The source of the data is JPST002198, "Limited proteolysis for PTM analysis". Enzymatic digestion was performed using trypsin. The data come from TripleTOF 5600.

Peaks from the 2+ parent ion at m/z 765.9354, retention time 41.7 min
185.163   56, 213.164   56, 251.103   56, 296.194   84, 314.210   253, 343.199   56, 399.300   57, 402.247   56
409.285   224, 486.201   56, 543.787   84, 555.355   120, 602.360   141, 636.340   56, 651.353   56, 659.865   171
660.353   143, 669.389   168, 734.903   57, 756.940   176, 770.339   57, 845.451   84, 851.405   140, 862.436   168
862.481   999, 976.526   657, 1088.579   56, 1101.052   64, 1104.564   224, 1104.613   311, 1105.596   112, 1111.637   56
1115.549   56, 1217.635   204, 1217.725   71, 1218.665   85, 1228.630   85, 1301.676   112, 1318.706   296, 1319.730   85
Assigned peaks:
a2 185.163
b2 213.164
int. YS 251.103
b3-H2O 296.194
b3 314.210
int. TIQ 343.199
y3 402.247
b4-H2O 409.285
y9-H2O^2 543.787
b5 555.355
y5 602.360
y11-NH3^2 651.353
y11^2 659.865
b6 669.389
precursor-H2O^2 756.940
y7-NH3 845.451
y7 862.481
y8 976.526
y9 1104.564
y11-NH3 1301.676
y11 1318.706
Candidate: IVTIQNPYSLLNR
Estimated confidence: 99%
Runners-up: -
Monoisotopic mass: 1529.8566 Da; Matched intensity: 68%; Bond coverage: 7 of 12; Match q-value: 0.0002; Protein: Protein tas (tas, P0A9T4); Species: Escherichia coli; Measured neutral mass: 1529.856 Da; Order taken from the database: I1-V2, P7-Y8, S9-L10, L11-R13